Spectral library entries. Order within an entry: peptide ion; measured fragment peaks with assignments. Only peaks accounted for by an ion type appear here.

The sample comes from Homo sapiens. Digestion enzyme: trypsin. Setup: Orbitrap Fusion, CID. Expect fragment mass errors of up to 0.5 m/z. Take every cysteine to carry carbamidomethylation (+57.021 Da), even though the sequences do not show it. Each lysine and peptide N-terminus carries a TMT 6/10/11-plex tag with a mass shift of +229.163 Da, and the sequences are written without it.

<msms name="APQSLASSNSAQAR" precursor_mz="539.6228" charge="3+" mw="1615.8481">
<mz>884.5 821.3 820.2 798.4 797.4 733.5 727.5 726.4 722.0 686.6 647.3 646.3 613.5 595.3 587.0 533.4 532.3 502.9 477.5 445.3 442.9 434.0 411.0 399.4 374.3 363.9 246.3</mz>
<height>0.03 0.07 0.28 0.04 0.14 0.18 0.03 0.18 0.24 0.12 0.06 0.26 0.51 0.17 0.50 0.04 0.18 0.04 0.43 0.23 0.36 0.16 0.10 1.00 0.13 0.45 0.10</height>
<ann>"b7" "y8+i" "y8" "b6+i" "b6" "y7" "b5+i" "b5" "b13^2" "b12^2" "y6+i" "y6" "b4 or b11-18^2" "b4-18" "b10^2" "y5+i" "y5" "y10^2" "b8-18^2" "y4" "b7^2" "b7-18^2" "y8^2" "b6^2" "y3" "b5^2" "y2"</ann>
</msms>
Match confidence: 0.99

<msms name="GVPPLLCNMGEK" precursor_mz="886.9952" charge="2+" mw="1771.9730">
<mz>1397.6 1388.8 1387.6 1290.6 1080.5 967.3 877.9 807.3 694.4 693.3 562.4 386.3 376.3 358.3 287.2</mz>
<height>0.10 0.29 1.00 0.11 0.28 0.26 0.28 0.09 0.97 0.09 0.10 0.33 0.15 0.20 0.10</height>
<ann>"b11" "y10+i" "y10" "y9" "y7 or b8" "y6" "prec-18^2" "y5" "y10^2" "y4 or b5" "y3 or b4-18" "b2" "y1" "a2 or y1-18" "b1"</ann>
</msms>
Match confidence: 0.99

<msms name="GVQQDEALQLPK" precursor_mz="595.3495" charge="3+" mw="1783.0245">
<mz>957.2 656.5 586.6 536.0 479.4 474.3 473.3 376.3</mz>
<height>0.09 1.00 0.48 0.33 0.16 0.14 0.62 0.12</height>
<ann>"b7" "b10^2" "y3" "b8^2" "b7^2" "y2+i" "y2" "y1"</ann>
</msms>
Match confidence: 0.99

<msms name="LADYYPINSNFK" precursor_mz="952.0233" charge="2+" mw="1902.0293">
<mz>1560.9 1527.7 1489.7 1380.6 1375.6 1374.6 1357.5 1212.5 1211.4 1048.5 943.1 855.4 838.3 827.3 821.4 724.3 692.3 637.3 530.4 529.3 523.4 414.4 376.2 343.2 315.2</mz>
<height>0.14 0.06 0.11 0.03 0.19 0.66 0.07 0.10 0.24 1.00 0.17 0.68 0.16 0.16 0.04 0.10 0.28 0.05 0.08 0.65 0.06 0.08 0.07 0.08 0.04</height>
<ann>"y11" "b11" "y10" "b10" "y9+i" "y9" "y9-17" "y8+i" "y8" "y7" "prec-18^2" "b5" "y5" "a5" "y5-17" "y4" "b4" "y3" "b3+i" "b3" "y2" "b2" "y1" "b1" "a1"</ann>
</msms>
Match confidence: 0.99